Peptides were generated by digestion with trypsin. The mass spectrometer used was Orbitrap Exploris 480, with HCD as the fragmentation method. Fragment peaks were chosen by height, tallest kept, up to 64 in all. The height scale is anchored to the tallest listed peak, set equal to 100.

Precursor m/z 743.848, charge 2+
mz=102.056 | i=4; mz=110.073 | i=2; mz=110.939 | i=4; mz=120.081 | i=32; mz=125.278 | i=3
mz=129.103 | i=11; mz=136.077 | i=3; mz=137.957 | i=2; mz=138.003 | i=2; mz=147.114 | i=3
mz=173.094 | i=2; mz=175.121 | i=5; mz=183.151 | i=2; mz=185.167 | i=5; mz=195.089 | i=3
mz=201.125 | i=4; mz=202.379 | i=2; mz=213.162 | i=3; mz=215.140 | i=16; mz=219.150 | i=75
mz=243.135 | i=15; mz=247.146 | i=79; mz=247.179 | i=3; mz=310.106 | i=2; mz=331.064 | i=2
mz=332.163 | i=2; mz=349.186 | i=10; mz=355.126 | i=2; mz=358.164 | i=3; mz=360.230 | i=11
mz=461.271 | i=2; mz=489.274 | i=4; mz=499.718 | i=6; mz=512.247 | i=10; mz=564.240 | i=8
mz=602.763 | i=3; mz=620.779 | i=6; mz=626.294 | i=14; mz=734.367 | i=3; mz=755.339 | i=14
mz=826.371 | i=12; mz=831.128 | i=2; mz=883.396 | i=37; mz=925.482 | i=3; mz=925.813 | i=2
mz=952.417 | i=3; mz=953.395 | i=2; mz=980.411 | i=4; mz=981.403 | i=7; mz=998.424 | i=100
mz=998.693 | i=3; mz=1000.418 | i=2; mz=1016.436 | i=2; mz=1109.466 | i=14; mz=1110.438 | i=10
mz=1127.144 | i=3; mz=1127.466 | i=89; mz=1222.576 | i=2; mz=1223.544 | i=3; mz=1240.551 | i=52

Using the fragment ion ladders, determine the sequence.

Precursor: m/z 743.848; charge: 2+; neutral mass: 1485.681 Da.

In the y series, reading runs from the C-terminus and begins at water plus a proton (19.018):
y1 175.121: +156.103 = R
y3 349.186: +174.065 = maybe A + C, or S + S; order not shown
y4 512.247: +163.061 = Y
y5 626.294: +114.047 = N
y6 755.339: +129.045 = E
y7 826.371: +71.032 = A
y8 883.396: +57.025 = G
y9 998.424: +115.028 = tentatively D
y10 1127.466: +129.042 = E
y11 1240.551: +113.085 = L/I
Step from the last y ion to MH+: 246.14 = maybe F + V; order not shown

Series: b; read from: N-terminus; start: a proton (1.007):
b2 247.146: +246.139 = maybe F + V; order not shown
b3 360.230: +113.084 = L/I
b4 489.274: +129.044 = E

Together the steps give {246.139}LE{115.028}GAENY{174.065}R, with each open stretch written as its mass. Each L may be isoleucine.

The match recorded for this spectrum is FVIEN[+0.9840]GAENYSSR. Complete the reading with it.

FV accounts for the 246.139 gap (calc. 246.137).
N[+0.9840] accounts for the 115.028 gap (calc. 115.027).
SS accounts for the 174.065 gap (calc. 174.064).
Total: 1485.674 Da calculated, 1485.681 Da from the precursor.

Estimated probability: 99%
Peaks accounted for:
m/z 175.121: y1 +R
m/z 349.186: y3 +SS
m/z 512.247: y4 +Y
m/z 626.294: y5 +N
m/z 755.339: y6 +E
m/z 826.371: y7 +A
m/z 883.396: y8 +G
m/z 998.424: y9 +N[+0.9840]
m/z 499.718: y9++
m/z 1127.466: y10 +E
m/z 564.240: y10++
m/z 1240.551: y11 +I
m/z 620.779: y11++
m/z 247.146: b2 +FV
m/z 360.230: b3 +I
m/z 489.274: b4 +E
m/z 980.411: y9-H2O
m/z 981.403: y9-NH3
m/z 1109.466: y10-H2O
m/z 1110.438: y10-NH3
m/z 219.150: a2
m/z 185.167: internal VI-CO
m/z 213.162: internal VI
m/z 215.140: internal IE-CO
m/z 243.135: internal IE
m/z 358.164: internal IEN[+0.9840]
m/z 102.056: E immonium
m/z 120.081: F immonium
m/z 136.077: Y immonium